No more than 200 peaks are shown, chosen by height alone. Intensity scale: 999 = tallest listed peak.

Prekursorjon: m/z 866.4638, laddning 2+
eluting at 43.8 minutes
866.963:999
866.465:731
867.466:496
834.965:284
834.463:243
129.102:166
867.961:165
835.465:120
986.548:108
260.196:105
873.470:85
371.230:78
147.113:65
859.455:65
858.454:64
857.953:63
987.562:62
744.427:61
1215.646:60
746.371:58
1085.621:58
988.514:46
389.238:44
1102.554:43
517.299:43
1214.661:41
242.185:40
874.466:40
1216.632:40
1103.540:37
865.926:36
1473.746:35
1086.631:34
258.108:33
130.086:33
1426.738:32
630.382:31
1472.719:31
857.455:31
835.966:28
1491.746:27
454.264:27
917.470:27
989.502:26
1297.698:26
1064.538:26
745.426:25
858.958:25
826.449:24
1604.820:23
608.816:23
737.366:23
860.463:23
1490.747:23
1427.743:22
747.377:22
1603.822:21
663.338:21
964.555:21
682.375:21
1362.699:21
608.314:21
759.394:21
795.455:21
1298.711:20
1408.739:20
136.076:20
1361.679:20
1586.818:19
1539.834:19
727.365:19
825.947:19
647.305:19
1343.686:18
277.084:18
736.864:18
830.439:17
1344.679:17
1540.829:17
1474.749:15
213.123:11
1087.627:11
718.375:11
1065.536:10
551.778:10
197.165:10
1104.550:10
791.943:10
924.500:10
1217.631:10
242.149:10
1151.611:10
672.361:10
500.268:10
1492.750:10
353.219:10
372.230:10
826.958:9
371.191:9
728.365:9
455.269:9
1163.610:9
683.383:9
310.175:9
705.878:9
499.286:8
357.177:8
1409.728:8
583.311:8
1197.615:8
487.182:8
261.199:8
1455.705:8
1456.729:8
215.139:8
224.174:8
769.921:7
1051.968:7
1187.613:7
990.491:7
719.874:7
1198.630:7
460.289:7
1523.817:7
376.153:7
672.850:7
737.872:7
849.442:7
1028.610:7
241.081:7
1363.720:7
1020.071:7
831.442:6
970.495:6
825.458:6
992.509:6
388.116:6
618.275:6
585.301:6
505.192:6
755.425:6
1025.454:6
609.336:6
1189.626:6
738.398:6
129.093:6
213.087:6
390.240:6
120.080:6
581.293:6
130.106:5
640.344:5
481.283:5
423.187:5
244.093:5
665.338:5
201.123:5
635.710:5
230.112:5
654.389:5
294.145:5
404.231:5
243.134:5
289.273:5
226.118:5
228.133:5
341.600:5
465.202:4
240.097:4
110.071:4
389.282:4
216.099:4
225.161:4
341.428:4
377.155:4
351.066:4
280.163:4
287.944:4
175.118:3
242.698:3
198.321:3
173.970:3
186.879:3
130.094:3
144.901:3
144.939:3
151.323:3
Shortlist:
1. KLEM(ox)EVLENLQELK [confident]
Calculated mass: 1730.9124 Da | Intensity explained: 86% | Cleavages seen: 13 of 13 | Measured neutral mass: 1730.913 Da | Order not fixed by the main ion series: none
Peak identities:
- y1-H2O, 129.102
- y1-NH3, 130.086
- y1-H2O isotope, 130.106
- y1, 147.113
- int. LE-CO, 215.139
- int. EN-CO, 216.099
- b2-H2O, 224.174
- b2-NH3, 225.161
- int. NL, 228.133
- int. QE-CO, 230.112
- int. QE-H2O, 240.097
- int. LQ, 242.149
- b2, 242.185
- int. LE, 243.134
- int. EN, 244.093
- int. QE, 258.108
- y2, 260.196
- y2 isotope, 261.199
- int. EM(ox), 277.084
- b3-H2O, 353.219
- int. LEN, 357.177
- int. LQE, 371.191
- b3, 371.230
- b3 isotope, 372.230
- int. M(ox)EV, 376.153
- y3, 389.238
- y3 isotope, 390.240
- b4-CH4SO, 454.264
- b4-CH4SO isotope, 455.269
- y4-H2O, 499.286
- y4-NH3, 500.268
- int. EM(ox)EV, 505.192
- y4, 517.299
- b9++, 551.778
- b5-CH4SO, 583.311
- b10++, 608.314
- b10++ isotope, 608.816
- y5, 630.382
- b5, 647.305
- b11-H2O++, 663.338
- y11-NH3++, 672.850
- b6-CH4SO, 682.375
- b6-CH4SO isotope, 683.383
- a6, 718.375
- b12++, 736.864
- y12-NH3++, 737.366
- y12-NH3++ isotope, 737.872
- y6, 744.427
- y6 isotope, 745.426
- b6, 746.371
- b6 isotope, 747.377
- b7-CH4SO, 795.455
- precursor-CH4SO++, 834.463
- precursor-CH4SO++ isotope, 834.965
- precursor-CH4SO++ 2nd isotope, 835.465
- precursor-CH4SO++ 3rd isotope, 835.966
- precursor-H2O++, 857.455
- precursor-NH3++, 857.953
- precursor-NH3++ isotope, 858.454
- precursor-NH3++ 2nd isotope, 858.958
- b7, 859.455
- b7 isotope, 860.463
- precursor++, 866.465
- precursor++ isotope, 866.963
- precursor++ 2nd isotope, 867.466
- precursor++ 3rd isotope, 867.961
- y7, 873.470
- y7 isotope, 874.466
- b8-CH4SO, 924.500
- b8-H2O, 970.495
- y8, 986.548
- b8, 988.514
- y9, 1085.621
- y9 isotope, 1086.631
- y9 2nd isotope, 1087.627
- b9, 1102.554
- b10-H2O, 1197.615
- y10, 1214.661
- b10, 1215.646
- y11-CH4SO, 1297.698
- y11-CH4SO isotope, 1298.711
- b11, 1343.686
- b11 isotope, 1344.679
- y11, 1361.679
- b12-CH4SO, 1408.739
- y12-CH4SO, 1426.738
- y12-CH4SO isotope, 1427.743
- b12-NH3, 1455.705
- b12, 1472.719
- y12, 1490.747
- y12 isotope, 1491.746
- y12 2nd isotope, 1492.750
- y13-CH4SO, 1539.834
- y13-CH4SO isotope, 1540.829
- y13-NH3, 1586.818
- y13, 1603.822
- y13 isotope, 1604.820

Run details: The sample material stems from Homo sapiens. Frag. method: HCD.